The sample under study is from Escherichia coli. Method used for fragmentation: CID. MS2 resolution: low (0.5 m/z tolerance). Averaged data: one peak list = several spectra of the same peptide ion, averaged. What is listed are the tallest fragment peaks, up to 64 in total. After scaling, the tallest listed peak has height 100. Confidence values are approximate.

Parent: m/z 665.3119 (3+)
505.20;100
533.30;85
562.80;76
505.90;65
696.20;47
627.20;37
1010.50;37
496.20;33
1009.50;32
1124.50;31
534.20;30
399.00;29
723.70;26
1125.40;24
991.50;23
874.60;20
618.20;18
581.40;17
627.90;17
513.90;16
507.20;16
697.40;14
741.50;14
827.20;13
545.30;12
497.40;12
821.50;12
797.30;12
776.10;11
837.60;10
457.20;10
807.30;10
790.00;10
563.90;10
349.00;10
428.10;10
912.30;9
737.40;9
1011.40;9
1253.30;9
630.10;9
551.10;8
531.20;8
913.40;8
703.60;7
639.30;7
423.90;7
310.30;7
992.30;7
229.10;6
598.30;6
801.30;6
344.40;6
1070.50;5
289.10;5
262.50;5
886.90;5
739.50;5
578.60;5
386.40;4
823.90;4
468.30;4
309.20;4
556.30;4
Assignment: VEVAGWVEDPDTYPM[+15.9949]AAK - near certain, 99%
Molecular formula: C89H132N20O30S; Calculated mass: 1992.9139 Da; Matched intensity: 54%; Cleavages seen: 9 of 17; Protein: Asparagine--tRNA ligase (asnS, P0A8M0); Residues: 97-114; Protein's organism: Escherichia coli; Stretches of unproven order: V1-E2, V3-V7, P14-M15, A16-K18
Peak identities:
mz,ion
229.10,b2
289.10,y3
310.30,b3-H2O
349.00,y6++
496.20,y9-H2O++
505.20,y9++
533.30,y5
534.20,y5 13C
562.80,y10++
627.20,y11++
696.20,y6
741.50,b7
797.30,y7
874.60,y16-H2O++
912.30,y8
991.50,y9-H2O
1009.50,y9
1124.50,y10
1125.40,y10 13C
1253.30,y11